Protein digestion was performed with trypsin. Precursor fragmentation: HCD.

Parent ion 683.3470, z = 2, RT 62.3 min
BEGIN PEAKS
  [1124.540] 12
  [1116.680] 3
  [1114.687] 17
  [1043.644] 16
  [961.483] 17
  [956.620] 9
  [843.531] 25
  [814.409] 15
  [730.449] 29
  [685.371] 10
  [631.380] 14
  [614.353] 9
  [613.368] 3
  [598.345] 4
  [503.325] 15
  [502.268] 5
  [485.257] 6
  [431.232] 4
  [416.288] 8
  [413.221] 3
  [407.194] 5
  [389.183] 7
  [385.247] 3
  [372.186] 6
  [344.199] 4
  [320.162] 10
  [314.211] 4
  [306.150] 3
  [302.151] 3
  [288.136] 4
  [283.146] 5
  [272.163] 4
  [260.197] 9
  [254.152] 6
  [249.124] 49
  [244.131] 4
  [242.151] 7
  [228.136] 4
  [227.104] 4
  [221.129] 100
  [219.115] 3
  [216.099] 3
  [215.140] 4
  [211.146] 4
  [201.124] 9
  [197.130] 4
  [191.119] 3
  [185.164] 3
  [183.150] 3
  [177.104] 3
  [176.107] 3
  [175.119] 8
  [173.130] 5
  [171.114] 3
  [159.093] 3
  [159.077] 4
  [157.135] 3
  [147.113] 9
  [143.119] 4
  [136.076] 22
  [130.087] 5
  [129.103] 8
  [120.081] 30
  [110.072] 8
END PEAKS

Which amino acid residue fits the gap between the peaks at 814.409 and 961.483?
The gap equals 147.074 and corresponds to phenylalanine (F), which has a residue mass of 147.068.

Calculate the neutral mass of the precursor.
Multiplying (m/z − 1.00728) by 2 gives a neutral mass of 1364.679 Da.

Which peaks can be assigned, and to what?
imm F at 120.081, imm Y at 136.076, y1 at 175.119, b3 at 242.151, y3 at 485.257, y4 at 598.345, y5 at 685.371, y6 at 814.409, y7 at 961.483, y8 at 1124.540

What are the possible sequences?
1) AGIYFESLYFR	secure, 99%
Probable co-eluting peptide: TFASLLVQSGVLK [z=2] - y1 at 147.113, b2 at 249.124, y2 at 260.197, b3 at 320.162, b4 at 407.194, y4 at 416.288, y5 at 503.325, y6 at 631.380, y7 at 730.449, y8 at 843.531, y9 at 956.620, y11 at 1114.687